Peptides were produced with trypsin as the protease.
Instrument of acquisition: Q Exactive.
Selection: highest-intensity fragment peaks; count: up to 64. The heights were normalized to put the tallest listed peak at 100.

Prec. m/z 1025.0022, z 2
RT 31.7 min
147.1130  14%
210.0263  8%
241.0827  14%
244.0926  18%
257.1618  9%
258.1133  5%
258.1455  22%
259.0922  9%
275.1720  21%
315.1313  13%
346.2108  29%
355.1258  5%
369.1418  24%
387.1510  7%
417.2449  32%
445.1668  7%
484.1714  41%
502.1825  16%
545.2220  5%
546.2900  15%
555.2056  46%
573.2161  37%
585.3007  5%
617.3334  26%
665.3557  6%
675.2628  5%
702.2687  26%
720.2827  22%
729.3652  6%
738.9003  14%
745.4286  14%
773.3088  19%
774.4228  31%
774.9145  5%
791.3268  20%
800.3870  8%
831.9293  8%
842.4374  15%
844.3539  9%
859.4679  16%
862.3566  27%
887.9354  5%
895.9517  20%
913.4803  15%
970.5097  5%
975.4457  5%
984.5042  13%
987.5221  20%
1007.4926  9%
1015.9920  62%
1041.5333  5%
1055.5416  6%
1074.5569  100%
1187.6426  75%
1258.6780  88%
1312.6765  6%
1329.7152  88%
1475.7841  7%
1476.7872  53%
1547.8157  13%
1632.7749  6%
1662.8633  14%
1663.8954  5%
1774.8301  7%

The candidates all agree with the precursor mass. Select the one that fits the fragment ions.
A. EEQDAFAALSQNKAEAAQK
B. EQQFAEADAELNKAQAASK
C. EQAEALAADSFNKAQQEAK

A. b and y ions matched to peaks: 31 for A, 2 for B and 2 for C.

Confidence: 0.99
Peak annotations:
y(1) 147.1130
b(2)-H2O 241.0827
int(QD) 244.0926
y(2)-H2O 257.1618
y(2)-NH3 258.1455
b(2) 259.0922
y(2) 275.1720
int(QDA) 315.1313
y(3) 346.2108
b(3)-H2O 369.1418
b(3) 387.1510
y(4) 417.2449
b(4)-H2O 484.1714
b(4) 502.1825
a(5) 545.2220
y(5) 546.2900
b(5)-H2O 555.2056
b(5) 573.2161
y(6) 617.3334
y(13)^2 665.3557
b(6)-H2O 702.2687
b(6) 720.2827
y(14)^2 738.9003
y(7) 745.4286
b(7)-H2O 773.3088
y(15)^2 774.4228
b(7) 791.3268
y(16)^2 831.9293
y(8)-NH3 842.4374
b(8)-H2O 844.3539
y(8) 859.4679
b(8) 862.3566
y(17)^2 895.9517
y(9)-NH3 970.5097
b(9) 975.4457
y(9) 987.5221
precursor-H2O^2 1015.9920
y(10) 1074.5569
y(11) 1187.6426
y(12) 1258.6780
y(13)-NH3 1312.6765
y(13) 1329.7152
y(14) 1476.7872
y(15) 1547.8157
b(15) 1632.7749
y(16) 1662.8633
b(17) 1774.8301